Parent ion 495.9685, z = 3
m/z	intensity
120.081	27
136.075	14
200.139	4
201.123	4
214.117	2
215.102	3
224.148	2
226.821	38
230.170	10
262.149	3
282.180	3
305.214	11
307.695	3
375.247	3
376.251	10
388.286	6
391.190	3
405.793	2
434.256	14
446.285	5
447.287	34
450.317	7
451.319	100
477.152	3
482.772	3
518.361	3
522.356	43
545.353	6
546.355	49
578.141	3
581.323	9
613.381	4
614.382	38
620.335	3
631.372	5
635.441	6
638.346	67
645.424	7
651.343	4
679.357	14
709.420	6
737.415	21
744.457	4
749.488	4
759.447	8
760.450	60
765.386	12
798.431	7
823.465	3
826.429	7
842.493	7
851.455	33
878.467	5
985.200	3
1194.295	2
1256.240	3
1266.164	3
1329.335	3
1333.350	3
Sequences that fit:
- [TMTpro]-EFGVNLAK[TMTpro], probability 99%
Modified residues: a TMTpro tag on the N-terminus and a TMTpro tag on K8
Intensity explained: 46%
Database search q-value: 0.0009
Stretches of unproven order: none
Annotated peaks: y1 (451.319); b3 (638.346); y2 (522.356); b5 (851.455); F immonium (120.081); b4 (737.415); b1 (434.256); whole tag (305.214); b2 (581.323); a4 (709.420); y3 (635.441); y4 (749.488); b3-H2O (620.335); y4++ (375.247); a5 (823.465); internal-VN (214.117)

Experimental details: Digestion enzyme: trypsin. What were the spectra measured on? Orbitrap Fusion Lumos.